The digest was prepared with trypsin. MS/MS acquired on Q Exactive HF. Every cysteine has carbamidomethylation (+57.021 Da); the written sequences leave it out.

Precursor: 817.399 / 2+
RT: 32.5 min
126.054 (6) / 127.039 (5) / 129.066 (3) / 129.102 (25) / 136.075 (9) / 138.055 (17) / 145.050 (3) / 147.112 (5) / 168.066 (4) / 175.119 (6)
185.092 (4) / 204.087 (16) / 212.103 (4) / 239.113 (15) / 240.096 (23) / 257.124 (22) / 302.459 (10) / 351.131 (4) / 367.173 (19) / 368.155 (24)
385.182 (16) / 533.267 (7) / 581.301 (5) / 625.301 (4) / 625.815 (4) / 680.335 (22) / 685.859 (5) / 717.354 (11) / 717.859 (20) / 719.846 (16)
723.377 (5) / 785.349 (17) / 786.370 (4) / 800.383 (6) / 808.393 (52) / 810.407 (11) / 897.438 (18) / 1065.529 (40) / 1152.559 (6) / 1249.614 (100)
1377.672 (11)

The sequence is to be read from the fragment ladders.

A precursor at m/z 817.399 with charge 2+ means a neutral mass of 1632.783 Da.

y-ion series, C-terminus onward, starting at 19.018 (water plus a proton):
y1 175.119: +156.101 = R
y(n) 581.301: +406.182 = residues left unassigned
y(n) 723.377: +142.076 = perhaps A + A
y(n) 810.407: +87.030 = S
y(n) 897.438: +87.031 = S
y(n) 1065.529: +168.091 = possibly A + P (order not shown)
y(n) 1152.559: +87.030 = S
y(n) 1249.614: +97.055 = P
y(n) 1377.672: +128.058 = Q
MH+ exceeds the last y ion by 256.12, corresponding to perhaps Q + Q

Reading the b ions from the N-terminus, with a proton (1.007) as the start:
b2 257.124: +256.117 = perhaps Q + Q
b3 385.182: +128.058 = Q

So far the sequence reads [gap 256.117]QPS[gap 168.091]SS[gap 142.076][gap 406.182]R, with masses in place of the unread parts.

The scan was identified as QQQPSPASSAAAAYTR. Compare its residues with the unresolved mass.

256.117 = QQ (calculated 256.117)
168.091 = PA (calculated 168.090)
142.076 = AA (calculated 142.074)
406.182 = AAYT (calculated 406.185)
The whole peptide comes to 1632.786 Da, against 1632.783 measured.

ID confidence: firm
Marked peaks:
y1: 175.119
y5: 581.301
y7: 723.377
y8: 810.407
y9: 897.438
y11: 1065.529
y11(2+): 533.267
y12: 1152.559
y13: 1249.614
y14: 1377.672
b2: 257.124
b3: 385.182
y14-H2O(2+): 680.335
b2-H2O: 239.113
b2-NH3: 240.096
b3-H2O: 367.173
b3-NH3: 368.155
precursor-H2O(2+): 808.393
internal PS: 185.092
imm Y: 136.075